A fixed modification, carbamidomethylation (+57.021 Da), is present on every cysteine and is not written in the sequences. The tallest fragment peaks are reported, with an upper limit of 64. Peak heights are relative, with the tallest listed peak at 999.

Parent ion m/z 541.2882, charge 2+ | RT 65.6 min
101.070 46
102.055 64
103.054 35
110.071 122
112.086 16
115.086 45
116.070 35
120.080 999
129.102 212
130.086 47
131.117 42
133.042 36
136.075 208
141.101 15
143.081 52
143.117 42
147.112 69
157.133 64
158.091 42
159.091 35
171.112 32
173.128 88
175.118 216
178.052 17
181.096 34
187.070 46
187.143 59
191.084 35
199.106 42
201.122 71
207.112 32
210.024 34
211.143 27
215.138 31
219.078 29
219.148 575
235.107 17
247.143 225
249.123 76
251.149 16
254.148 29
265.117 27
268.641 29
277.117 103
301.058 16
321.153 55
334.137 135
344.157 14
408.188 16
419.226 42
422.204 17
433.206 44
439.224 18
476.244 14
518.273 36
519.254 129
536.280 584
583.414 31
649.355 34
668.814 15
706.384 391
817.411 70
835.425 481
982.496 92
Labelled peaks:
- 175.118: y1
- 439.224: y3
- 536.280: y4
- 268.641: y4++
- 706.384: y6
- 835.425: y7
- 982.496: y8
- 247.143: b2
- 433.206: b4
- 158.091: y1-NH3
- 321.153: y2-NH3
- 422.204: y3-NH3
- 518.273: y4-H2O
- 519.254: y4-NH3
- 817.411: y7-H2O
- 219.148: a2
- 143.117: int. GI-CO
- 171.112: int. GI
- 181.096: int. PT-H2O
- 187.070: int. EG
- 199.106: int. PT
- 211.143: int. IP
- 249.123: int. FE-CO
- 265.117: int. TY
- 277.117: int. FE
- 334.137: int. FEG
- 102.055: imm E
- 112.086: imm R-NH3
- 120.080: imm F
- 136.075: imm Y
Interpretation: VFEGIPTYR (0.99)
Molecular formula: C51H76N12O14
Theoretical neutral mass: 1080.5604 Da
From protein: Scavenger receptor class B member 1 (Scarb1, Q61009)
Protein positions: 292-300
Species: Mus musculus
Precursor neutral mass: 1080.562 Da
Order taken from the database: T7-Y8

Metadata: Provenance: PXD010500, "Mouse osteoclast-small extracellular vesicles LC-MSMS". Sample from Mus musculus. Proteomic profiling of small extracellular vesicles secreted by maturing osteoclasts differentiated from the mouse RAW264.7 cell line with RANKL and M-CSF. A single run of the vesicle fraction was analyzed to catalogue vesicle proteins. Experimental condition: strain: RAW264.7; material: small extracellular vesicles from maturing osteoclasts; treatment: RANKL 100 ng/mL and M-CSF 10 ng/mL; medium: alpha-MEM with 10% FBS; extract: 100,000 g pellet, tryptic digest. Proteolysis was carried out with trypsin. What were the spectra measured on? Q Exactive.